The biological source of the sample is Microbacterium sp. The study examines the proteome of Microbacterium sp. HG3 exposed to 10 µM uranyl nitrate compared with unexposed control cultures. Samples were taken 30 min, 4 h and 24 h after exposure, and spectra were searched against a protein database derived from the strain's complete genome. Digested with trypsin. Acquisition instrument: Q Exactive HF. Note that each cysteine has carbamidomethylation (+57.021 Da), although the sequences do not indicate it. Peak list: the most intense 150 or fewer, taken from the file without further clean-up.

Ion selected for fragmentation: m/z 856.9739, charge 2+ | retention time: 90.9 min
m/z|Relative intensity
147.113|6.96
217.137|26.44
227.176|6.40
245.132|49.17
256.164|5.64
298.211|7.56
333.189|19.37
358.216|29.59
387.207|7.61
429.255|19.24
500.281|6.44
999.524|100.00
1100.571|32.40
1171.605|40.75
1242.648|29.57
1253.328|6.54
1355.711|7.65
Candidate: MIILAATPIGNLGDASR
P(correct): 90%
Other possibilities: none
Mods: none
Precursor error: +2.4 ppm
Explained intensity: 86%
Backbone bonds with an ion: 7 of 16
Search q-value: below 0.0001
Order not fixed by the main ion series: M1-I2, P8-D14, A15-R17
Fragment ions:
y10	999.524
b2	245.132
y12	1171.605
y11	1100.571
b3	358.216
y13	1242.648
a2	217.137
y3	333.189
internal ILA	298.211
internal II	227.176
internal LAA	256.164